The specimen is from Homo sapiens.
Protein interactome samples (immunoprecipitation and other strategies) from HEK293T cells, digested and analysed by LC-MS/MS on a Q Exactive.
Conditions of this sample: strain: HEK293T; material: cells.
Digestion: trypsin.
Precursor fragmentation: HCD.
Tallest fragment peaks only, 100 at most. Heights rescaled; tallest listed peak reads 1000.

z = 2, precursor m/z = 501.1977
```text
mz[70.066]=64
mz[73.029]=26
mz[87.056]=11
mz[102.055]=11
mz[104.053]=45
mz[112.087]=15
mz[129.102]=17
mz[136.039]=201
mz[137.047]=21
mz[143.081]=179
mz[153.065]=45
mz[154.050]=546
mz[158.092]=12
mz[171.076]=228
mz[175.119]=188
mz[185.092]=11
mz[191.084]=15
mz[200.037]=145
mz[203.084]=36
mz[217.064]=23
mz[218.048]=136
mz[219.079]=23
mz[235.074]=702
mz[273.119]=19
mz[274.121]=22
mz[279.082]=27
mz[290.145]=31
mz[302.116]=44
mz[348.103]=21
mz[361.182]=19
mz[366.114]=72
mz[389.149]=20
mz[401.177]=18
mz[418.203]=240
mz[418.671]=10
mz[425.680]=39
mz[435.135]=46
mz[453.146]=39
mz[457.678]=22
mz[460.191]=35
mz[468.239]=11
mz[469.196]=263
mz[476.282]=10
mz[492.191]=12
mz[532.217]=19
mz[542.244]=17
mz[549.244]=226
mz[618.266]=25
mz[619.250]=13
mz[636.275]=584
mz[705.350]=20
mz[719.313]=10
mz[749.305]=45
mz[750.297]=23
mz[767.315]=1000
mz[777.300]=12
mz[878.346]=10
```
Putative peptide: SM(ox)MSMGADR (prob. 0.99)
Calculated mass: 1000.3776 Da | Mass error: +3.2 ppm | Matched intensity: 72% | Cleavages seen: 8 of 8 | Source protein: Protein SON (SON, P18583) | Position in protein: 1082-1090 | Observed mass: 1000.381 Da | Order not shown by the fragments: none
Matched peaks: 104.053 immonium M; 112.087 immonium R-NH3; 158.092 y1-NH3; 171.076 b2-CH4SO; 175.119 y1; 191.084 MS-CO internal; 217.064 b2-H2O; 219.079 MS internal; 235.074 b2; 273.119 y2-NH3; 279.082 M(ox)M internal; 290.145 y2; 302.116 b3-CH4SO; 348.103 b3-H2O; 361.182 y3; 366.114 b3; 389.149 b4-CH4SO; 401.177 y4-NH3; 418.203 y4; 425.680 y8-CH4SO^2; 435.135 b4-H2O; 453.146 b4; 457.678 y8^2; 469.196 p-CH4SO^2; 492.191 p-H2O^2; 532.217 y5-NH3; 549.244 y5; 618.266 y6-H2O; 619.250 y6-NH3; 636.275 y6; 749.305 y7-H2O; 767.315 y7